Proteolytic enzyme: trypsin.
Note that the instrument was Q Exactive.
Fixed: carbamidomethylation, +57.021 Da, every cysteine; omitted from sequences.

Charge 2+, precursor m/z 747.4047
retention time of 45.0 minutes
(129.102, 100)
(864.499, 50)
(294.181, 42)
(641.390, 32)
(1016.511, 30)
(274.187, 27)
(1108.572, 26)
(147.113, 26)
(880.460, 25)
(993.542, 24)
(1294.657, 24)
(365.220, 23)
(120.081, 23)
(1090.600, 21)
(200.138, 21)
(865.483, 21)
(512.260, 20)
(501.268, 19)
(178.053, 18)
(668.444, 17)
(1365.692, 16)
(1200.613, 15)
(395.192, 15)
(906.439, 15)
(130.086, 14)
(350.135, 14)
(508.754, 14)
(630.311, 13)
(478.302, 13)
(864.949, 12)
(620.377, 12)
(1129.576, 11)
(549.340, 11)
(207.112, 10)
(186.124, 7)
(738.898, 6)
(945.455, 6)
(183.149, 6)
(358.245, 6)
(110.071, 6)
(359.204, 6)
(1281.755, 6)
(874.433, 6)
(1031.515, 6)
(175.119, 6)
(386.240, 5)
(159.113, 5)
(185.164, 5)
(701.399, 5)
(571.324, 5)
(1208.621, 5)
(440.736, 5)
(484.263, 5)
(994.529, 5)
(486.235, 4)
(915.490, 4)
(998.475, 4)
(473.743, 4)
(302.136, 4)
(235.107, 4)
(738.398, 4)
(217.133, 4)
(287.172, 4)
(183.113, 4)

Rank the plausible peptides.
KASVDEPFAALAFK
How sure: 99%

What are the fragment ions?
[(129.102, "y1-H2O"), (864.499, "y8"), (294.181, "y2"), (1016.511, "b10"), (1108.572, "y10"), (147.113, "y1"), (993.542, "y9"), (1294.657, "y12"), (365.220, "y3"), (120.081, "immonium F"), (200.138, "b2"), (501.268, "b5"), (1365.692, "y13"), (1200.613, "b12"), (130.086, "y1-NH3"), (508.754, "b10++"), (630.311, "b6"), (478.302, "y4"), (620.377, "y6"), (1129.576, "b11"), (549.340, "y5"), (738.898, "p-NH3++"), (945.455, "b9"), (358.245, "a4"), (874.433, "b8"), (386.240, "b4"), (571.324, "int(PFAALA)"), (302.136, "int(SVD)"), (738.398, "p-H2O++"), (287.172, "b3"), (183.113, "b2-NH3")]